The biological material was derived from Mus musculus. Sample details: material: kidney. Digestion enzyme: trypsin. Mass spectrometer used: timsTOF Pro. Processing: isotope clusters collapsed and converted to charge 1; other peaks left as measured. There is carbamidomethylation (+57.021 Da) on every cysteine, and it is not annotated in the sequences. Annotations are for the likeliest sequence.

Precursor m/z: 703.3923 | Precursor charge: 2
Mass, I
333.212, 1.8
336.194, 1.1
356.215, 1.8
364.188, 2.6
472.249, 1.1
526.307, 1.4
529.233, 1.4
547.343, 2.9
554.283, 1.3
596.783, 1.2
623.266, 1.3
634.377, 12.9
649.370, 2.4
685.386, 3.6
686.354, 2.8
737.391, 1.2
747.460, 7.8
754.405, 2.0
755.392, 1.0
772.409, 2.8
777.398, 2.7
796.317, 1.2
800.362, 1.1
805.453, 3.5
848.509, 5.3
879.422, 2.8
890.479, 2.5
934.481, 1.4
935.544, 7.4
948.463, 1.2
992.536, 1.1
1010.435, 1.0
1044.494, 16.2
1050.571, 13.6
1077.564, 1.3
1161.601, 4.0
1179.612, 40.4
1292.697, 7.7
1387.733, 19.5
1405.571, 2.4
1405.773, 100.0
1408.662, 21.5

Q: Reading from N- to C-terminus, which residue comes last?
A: K, that is, lysine.

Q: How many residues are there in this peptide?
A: It has 12 residues.

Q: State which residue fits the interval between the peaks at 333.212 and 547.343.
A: The gap equals 214.131 and corresponds to lysine (K) with hydroxyisobutyrylation, which has a residue mass of 214.132.

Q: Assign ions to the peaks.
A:
y3 +SVK 333.212
y4 +K(hib) 547.343
y5 +S 634.377
y6 +L 747.460
y7 +T 848.509
y8 +S 935.544
y9 +D 1050.571
y10 +E 1179.612
y11 +I 1292.697
b3 +LIE 356.215
b7 772.409
y10-H2O 1161.601
b7-H2O 754.405
prec 1405.773

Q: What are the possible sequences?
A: {"LIEDSTLSK(hib)SVK": "90%"}

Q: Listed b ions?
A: b3 and b7.

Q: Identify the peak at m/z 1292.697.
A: m/z 1292.697 is labelled y11, which refers to the last 11 residues (IEDSTLSKSVK), charge 1+.

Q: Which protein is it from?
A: Ubiquitin carboxyl-terminal hydrolase 24 (Usp24, B1AY13), residues 410 to 421.

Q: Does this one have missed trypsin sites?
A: No site was missed.